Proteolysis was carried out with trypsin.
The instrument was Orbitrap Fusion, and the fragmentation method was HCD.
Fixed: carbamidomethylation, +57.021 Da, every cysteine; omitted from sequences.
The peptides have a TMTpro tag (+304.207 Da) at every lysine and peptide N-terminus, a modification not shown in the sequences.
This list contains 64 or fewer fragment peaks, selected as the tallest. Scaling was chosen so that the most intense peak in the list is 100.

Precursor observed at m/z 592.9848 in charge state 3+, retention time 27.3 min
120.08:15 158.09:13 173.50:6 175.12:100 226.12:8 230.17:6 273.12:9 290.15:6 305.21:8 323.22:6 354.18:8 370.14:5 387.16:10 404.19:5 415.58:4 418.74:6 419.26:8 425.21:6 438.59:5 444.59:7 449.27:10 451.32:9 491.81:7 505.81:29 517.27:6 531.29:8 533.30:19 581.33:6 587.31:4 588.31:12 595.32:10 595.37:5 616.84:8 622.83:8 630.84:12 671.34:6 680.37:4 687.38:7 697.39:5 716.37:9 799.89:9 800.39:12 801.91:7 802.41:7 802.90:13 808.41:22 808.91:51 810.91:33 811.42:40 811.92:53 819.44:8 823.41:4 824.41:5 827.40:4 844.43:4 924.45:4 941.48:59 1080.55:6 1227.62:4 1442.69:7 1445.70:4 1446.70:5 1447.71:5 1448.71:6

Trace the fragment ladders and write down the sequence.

The neutral mass of the precursor (m/z 592.9848, 3+) is 1775.933 Da.

y series, C-terminal residue first, counted from water plus a proton (19.018):
y1 175.12: +156.10 = R
y2 290.15: +115.03 = D
y3 404.19: +114.04 = N
y4 517.27: +113.08 = L/I
y5 588.31: +71.04 = A
y6 716.37: +128.06 = Q
y7 844.43: +128.06 = Q
y8 941.48: +97.05 = P
MH+ - last y ion: 835.46 = an open gap

b ladder from the N-terminus, baseline proton = 1.007:
b1 419.26: +418.25 = N with the terminal +304.21
b2 533.30: +114.04 = N
b3 680.37: +147.07 = F

Given the precursor mass, the b ion at 680.37 and the y ion at 941.48 break bonds that are 156.10 apart: R

Match: NNFRPQQALNDR, calculated mass 1775.935 Da. Note that the steps do not separate L from I.

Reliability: 99%
Annotation:
  175.12 y1
  290.15 y2
  404.19 y3
  517.27 y4
  588.31 y5
  716.37 y6
  844.43 y7
  941.48 y8
  622.83 y10++
  419.26 b1
  533.30 b2
  680.37 b3
  418.74 b4++
  531.29 b6++
  595.32 b7++
  630.84 b8++
  687.38 b9++
  801.91 b11++
  158.09 y1-NH3
  273.12 y2-NH3
  387.16 y3-NH3
  827.40 y7-NH3
  924.45 y8-NH3
  1080.55 y9-NH3
  1227.62 y10-NH3
  671.34 y11-NH3++
  819.44 b4-NH3
  587.31 p-NH3+++
  226.12 internal PQ
  354.18 internal PQQ
  425.21 internal PQQA
  120.08 F immonium
  305.21 whole tag